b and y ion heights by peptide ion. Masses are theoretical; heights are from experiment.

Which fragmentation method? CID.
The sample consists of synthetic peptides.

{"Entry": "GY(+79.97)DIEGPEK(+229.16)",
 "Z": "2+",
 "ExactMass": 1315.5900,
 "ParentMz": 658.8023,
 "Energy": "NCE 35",
 "msms": {"301.058": [15, "b2"],"330.200": [3, "y4(2+)"],"376.276": [100, "y1"],"394.721": [6, "y5(2+)"],"416.085": [92, "b3"],"451.263": [3, "y6(2+)"],"505.318": [17, "y2"],"508.777": [10, "y7(2+)"],"529.169": [51, "b4"],"602.371": [89, "y3"],"630.292": [44, "y8(2+)"],"715.233": [30, "b6"],"788.435": [91, "y5"],"812.286": [8, "b7"],"901.519": [25, "y6"],"941.329": [18, "b8"],"1016.546": [7, "y7"]}}

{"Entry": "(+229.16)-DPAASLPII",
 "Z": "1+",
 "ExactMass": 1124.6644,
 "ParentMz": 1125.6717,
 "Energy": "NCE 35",
 "msms": {"345.197": [6, "b1"],"442.250": [2, "b2"],"513.287": [6, "b3"],"584.324": [18, "b4"],"671.356": [42, "b5"],"781.482": [14, "y8"],"784.440": [100, "b6"],"881.493": [6, "b7"],"994.577": [22, "b8"]}}

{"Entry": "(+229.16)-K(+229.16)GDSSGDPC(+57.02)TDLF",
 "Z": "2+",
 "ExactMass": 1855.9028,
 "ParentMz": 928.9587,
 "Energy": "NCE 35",
 "msms": {"495.785": [1, "b6(2+)"],"553.298": [65, "b7(2+)"],"587.428": [13, "b1"],"681.840": [3, "b9(2+)"],"732.364": [3, "b10(2+)"],"752.328": [36, "y6"],"759.477": [24, "b3"],"789.877": [72, "b11(2+)"],"846.419": [25, "b12(2+)"],"846.509": [13, "b4"],"933.541": [3, "b5"],"990.562": [2, "b6"],"1098.441": [5, "y10"],"1105.589": [100, "b7"]}}

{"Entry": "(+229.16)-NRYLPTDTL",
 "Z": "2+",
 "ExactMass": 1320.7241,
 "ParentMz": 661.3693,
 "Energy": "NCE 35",
 "msms": {"344.213": [1, "b1"],"388.734": [2, "b4(2+)"],"437.261": [3, "b5(2+)"],"487.785": [2, "b6(2+)"],"500.314": [1, "b2"],"545.298": [100, "b7(2+)"],"546.277": [22, "y5"],"595.822": [17, "b8(2+)"],"776.462": [8, "b4"]}}

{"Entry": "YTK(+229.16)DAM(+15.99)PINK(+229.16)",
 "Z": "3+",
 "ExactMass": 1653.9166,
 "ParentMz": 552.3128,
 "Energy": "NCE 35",
 "msms": {"350.731": [91, "y4(2+)"],"376.276": [14, "y1"],"404.724": [4, "b5(2+)"],"424.249": [24, "y5(2+)"],"459.768": [4, "y6(2+)"],"478.241": [35, "b6(2+)"],"490.319": [66, "y2"],"517.281": [3, "y7(2+)"],"526.768": [5, "b7(2+)"],"583.310": [27, "b8(2+)"],"603.403": [8, "y3"],"622.376": [4, "b3"],"640.331": [7, "b9(2+)"],"695.910": [3, "y8(2+)"],"700.456": [100, "y4"],"737.403": [10, "b4"],"808.440": [17, "b5"],"847.491": [5, "y5"],"955.476": [33, "b6"]}}

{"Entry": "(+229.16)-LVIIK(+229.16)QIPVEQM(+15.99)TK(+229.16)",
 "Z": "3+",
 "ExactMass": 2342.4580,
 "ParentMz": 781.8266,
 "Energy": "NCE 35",
 "msms": {"343.254": [3, "b1"],"376.276": [3, "y1"],"442.323": [3, "b2"],"477.323": [3, "y2"],"513.378": [9, "b5(2+)"],"539.294": [6, "y7(2+)"],"555.407": [3, "b3"],"577.407": [35, "b6(2+)"],"633.949": [100, "b7(2+)"],"668.491": [3, "b4"],"732.010": [15, "b9(2+)"],"752.417": [6, "y4"],"796.531": [9, "b10(2+)"],"838.495": [3, "y10(2+)"],"860.560": [3, "b11(2+)"],"881.460": [3, "y5"],"984.602": [3, "b13(2+)"],"1001.113": [6, "y13(2+)"],"1025.749": [3, "b5"],"1077.581": [41, "y7"],"1266.891": [9, "b7"]}}

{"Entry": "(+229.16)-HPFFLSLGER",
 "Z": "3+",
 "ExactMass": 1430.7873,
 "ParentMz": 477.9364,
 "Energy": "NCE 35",
 "msms": {"175.119": [8, "y1"],"232.645": [6, "b2(2+)"],"304.162": [3, "y2"],"306.179": [56, "b3(2+)"],"337.695": [4, "y6(2+)"],"361.183": [55, "y3"],"367.229": [98, "b1"],"379.713": [96, "b4(2+)"],"411.229": [4, "y7(2+)"],"436.255": [44, "b5(2+)"],"464.282": [3, "b2"],"474.267": [3, "y4"],"533.290": [100, "y9(2+)"],"536.313": [4, "b7(2+)"],"561.299": [96, "y5"],"564.824": [5, "b8(2+)"],"611.350": [27, "b3"],"629.345": [2, "b9(2+)"],"674.383": [49, "y6"],"758.419": [17, "b4"],"821.452": [52, "y7"],"871.503": [2, "b5"],"968.520": [2, "y8"]}}

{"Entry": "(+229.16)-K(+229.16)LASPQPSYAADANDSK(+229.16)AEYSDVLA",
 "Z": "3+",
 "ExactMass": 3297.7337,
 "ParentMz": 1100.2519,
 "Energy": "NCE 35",
 "msms": {"429.794": [4, "b4(2+)"],"542.350": [39, "b6(2+)"],"587.428": [9, "b1"],"634.392": [9, "b8(2+)"],"700.512": [4, "b2"],"715.924": [13, "b9(2+)"],"751.443": [35, "b10(2+)"],"771.549": [13, "b3"],"786.961": [39, "b11(2+)"],"844.475": [52, "b12(2+)"],"858.581": [22, "b4"],"879.993": [30, "b13(2+)"],"937.015": [13, "b14(2+)"],"955.634": [9, "b5"],"994.528": [100, "b15(2+)"],"1038.044": [9, "b16(2+)"],"1083.693": [22, "b6"],"1216.673": [30, "b17(2+)"],"1224.667": [9, "y9"],"1252.192": [26, "b18(2+)"],"1311.699": [17, "y10"],"1316.713": [43, "b19(2+)"],"1398.245": [22, "b20(2+)"],"1426.726": [9, "y11"],"1441.761": [4, "b21(2+)"],"1499.274": [4, "b22(2+)"],"1501.878": [4, "b10"],"1540.769": [9, "y12"],"1548.808": [13, "b23(2+)"],"1572.915": [9, "b11"],"1611.806": [13, "y13"],"1726.833": [4, "y14"]}}

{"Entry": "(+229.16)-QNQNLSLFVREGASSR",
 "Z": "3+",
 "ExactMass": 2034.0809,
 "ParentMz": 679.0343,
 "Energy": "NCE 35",
 "msms": {"349.183": [19, "y3"],"358.229": [35, "b1"],"420.220": [6, "y4"],"431.230": [16, "y8(2+)"],"472.272": [29, "b2"],"477.242": [68, "y5"],"504.765": [6, "y9(2+)"],"561.307": [16, "y10(2+)"],"600.330": [35, "b3"],"604.823": [19, "y11(2+)"],"606.284": [58, "y6"],"661.365": [29, "y12(2+)"],"714.373": [74, "b4"],"715.409": [68, "b10(2+)"],"718.386": [26, "y13(2+)"],"762.385": [6, "y7"],"779.931": [58, "b11(2+)"],"782.416": [23, "y14(2+)"],"808.441": [16, "b12(2+)"],"827.457": [32, "b5"],"839.437": [100, "y15(2+)"],"843.960": [74, "b13(2+)"],"861.454": [6, "y8"],"887.476": [39, "b14(2+)"],"914.489": [35, "b6"],"930.992": [81, "b15(2+)"],"1027.573": [29, "b7"],"1174.642": [16, "b8"],"1273.710": [6, "b9"]}}

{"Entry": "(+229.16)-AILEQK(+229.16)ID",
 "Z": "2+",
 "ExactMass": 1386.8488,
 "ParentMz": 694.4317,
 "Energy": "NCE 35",
 "msms": {"301.207": [19, "b1"],"414.291": [23, "b2"],"527.375": [14, "b3"],"571.371": [55, "b6(2+)"],"604.387": [10, "y3"],"627.913": [100, "b7(2+)"],"656.418": [23, "b4"],"732.445": [16, "y4"],"784.477": [8, "b5"],"861.488": [16, "y5"],"974.572": [27, "y6"],"1087.656": [15, "y7"]}}

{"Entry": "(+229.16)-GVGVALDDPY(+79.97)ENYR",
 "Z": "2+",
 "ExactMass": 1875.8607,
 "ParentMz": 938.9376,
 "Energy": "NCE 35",
 "msms": {"287.192": [2, "b1"],"338.182": [2, "y2"],"386.260": [4, "b2"],"443.282": [5, "b3"],"452.225": [2, "y3"],"542.350": [9, "b4"],"581.268": [1, "y4"],"613.387": [8, "b5"],"726.471": [7, "b6"],"824.297": [2, "y5"],"841.498": [43, "b7"],"921.350": [100, "y6"],"956.525": [84, "b8"],"1036.377": [20, "y7"],"1151.404": [4, "y8"],"1264.488": [3, "y9"],"1335.525": [6, "y10"],"1425.650": [1, "b11"],"1491.615": [3, "y12"],"1539.693": [1, "b12"]}}

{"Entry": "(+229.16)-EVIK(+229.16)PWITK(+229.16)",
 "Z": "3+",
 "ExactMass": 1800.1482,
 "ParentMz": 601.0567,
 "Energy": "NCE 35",
 "msms": {"188.642": [2, "y1(2+)"],"359.213": [22, "b1"],"376.276": [15, "y1"],"437.273": [3, "y5(2+)"],"458.281": [20, "b2"],"464.815": [100, "b4(2+)"],"477.323": [43, "y2"],"513.342": [7, "b5(2+)"],"571.365": [19, "b3"],"590.407": [19, "y3"],"606.381": [17, "b6(2+)"],"615.902": [16, "y6(2+)"],"662.923": [26, "b7(2+)"],"672.444": [27, "y7(2+)"],"713.447": [14, "b8(2+)"],"721.979": [47, "y8(2+)"],"776.487": [9, "y4"],"873.540": [83, "y5"],"928.623": [9, "b4"],"1324.839": [1, "b7"]}}